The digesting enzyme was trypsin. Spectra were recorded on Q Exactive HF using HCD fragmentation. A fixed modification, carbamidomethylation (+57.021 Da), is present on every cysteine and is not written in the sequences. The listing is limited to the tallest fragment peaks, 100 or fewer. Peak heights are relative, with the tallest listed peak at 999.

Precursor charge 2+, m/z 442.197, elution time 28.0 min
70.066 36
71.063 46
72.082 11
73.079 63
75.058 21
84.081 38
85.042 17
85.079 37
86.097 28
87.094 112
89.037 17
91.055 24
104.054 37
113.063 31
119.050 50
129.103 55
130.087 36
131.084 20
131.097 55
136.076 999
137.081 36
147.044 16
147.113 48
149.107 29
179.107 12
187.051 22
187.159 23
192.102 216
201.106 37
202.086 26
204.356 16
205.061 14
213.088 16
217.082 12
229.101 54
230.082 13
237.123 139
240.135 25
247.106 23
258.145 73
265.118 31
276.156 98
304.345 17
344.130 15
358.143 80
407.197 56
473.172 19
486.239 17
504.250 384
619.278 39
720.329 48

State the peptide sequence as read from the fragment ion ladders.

The precursor is at m/z 442.197, its charge is 2+, and its neutral mass is 882.379 Da.

From a start of water plus a proton (19.018), the y ions read from the C-terminal end:
y1 147.113: +128.095 = K
y2 276.156: +129.043 = E
y3 407.197: +131.041 = M
y4 504.250: +97.053 = P
y5 619.278: +115.028 = D
y6 720.329: +101.051 = T
The whole peptide (MH+) lies 163.06 above the last y ion, matching Y

Match = YTDPMEK, mass (calc.) = 882.379 Da.

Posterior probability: 99%
Ion assignments: 70.066 imm. P | 84.081 imm. K-NH3 | 104.054 imm. M | 129.103 y1-H2O | 130.087 y1-NH3 | 136.076 imm. Y | 137.081 imm. Y iso1 | 147.113 y1 | 201.106 PM-CO internal | 213.088 DP internal | 217.082 TD internal | 229.101 PM internal | 237.123 a2 | 247.106 b2-H2O | 258.145 y2-H2O | 265.118 b2 | 276.156 y2 | 344.130 DPM internal | 358.143 PME internal | 407.197 y3 | 473.172 DPME internal | 486.239 y4-H2O | 504.250 y4 | 619.278 y5 | 720.329 y6